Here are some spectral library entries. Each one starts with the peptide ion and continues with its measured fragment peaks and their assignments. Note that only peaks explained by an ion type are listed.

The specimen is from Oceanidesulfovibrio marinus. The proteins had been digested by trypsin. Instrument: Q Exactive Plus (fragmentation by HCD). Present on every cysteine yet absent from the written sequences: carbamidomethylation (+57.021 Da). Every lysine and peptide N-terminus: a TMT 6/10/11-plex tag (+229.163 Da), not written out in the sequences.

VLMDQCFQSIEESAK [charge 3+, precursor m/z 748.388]
120.081(967) Imm-F
133.043(176) Imm-C(cam)
230.170(999) intact tag
376.275(952) y_1
447.312(465) y_2
534.344(613) y_3
573.362(150) b_3
663.387(405) y_4
688.390(237) b_4
774.420(128) y_5-H2O
792.429(646) y_5
816.447(291) b_5
905.517(130) y_6
976.477(381) b_6
992.545(187) y_7
1123.547(152) b_7
1320.624(126) b_9-H2O
Assignment confidence: 99%

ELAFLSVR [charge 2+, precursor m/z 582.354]
120.081(130) Imm-F
158.092(81) y_1-NH3
175.119(494) y_1
230.170(999) intact tag
257.160(93) y_2-NH3
331.217(86) a_1
344.192(61) y_3-NH3
359.212(180) b_1
472.294(94) b_2
543.334(138) b_3
573.348(60) precursor-H2O++
690.399(235) b_4
803.483(110) b_5
805.489(108) y_7
872.503(95) b_6-H2O
890.519(185) b_6
989.580(81) b_7
Assignment confidence: 99%

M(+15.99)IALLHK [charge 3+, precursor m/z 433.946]
104.053(58) Imm-M
110.071(579) Imm-H
230.170(292) intact tag
251.150(44) int(LH)
257.170(999) y_2++
313.712(122) y_3++
376.275(959) y_1
377.205(78) b_1
412.612(496) precursor-CH4SO+++
426.290(44) b_2-CH4SO
490.289(162) b_2
497.327(294) b_3-CH4SO
513.334(625) y_2
561.326(249) b_3
610.412(396) b_4-CH4SO
626.417(110) y_3
674.409(246) b_4
723.495(166) b_5-CH4SO
787.493(72) b_5
Assignment confidence: 99%

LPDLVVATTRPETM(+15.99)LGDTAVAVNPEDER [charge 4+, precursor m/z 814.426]
143.118(234) int(VA-CO)
171.113(277) int(VA)
175.119(247) y_1
230.170(379) intact tag
304.161(800) y_2
343.254(425) b_1
555.333(242) b_3
645.284(977) y_5
648.398(781) b_10++
668.418(538) b_4
759.327(920) y_6
761.446(194) b_12++
767.487(700) b_5
858.395(962) y_7
885.487(706) b_14++
929.432(999) y_8
942.029(361) b_15++
970.540(277) b_16++
1028.054(275) b_17++
1028.491(549) y_9
1114.095(369) b_19++
Assignment confidence: 99%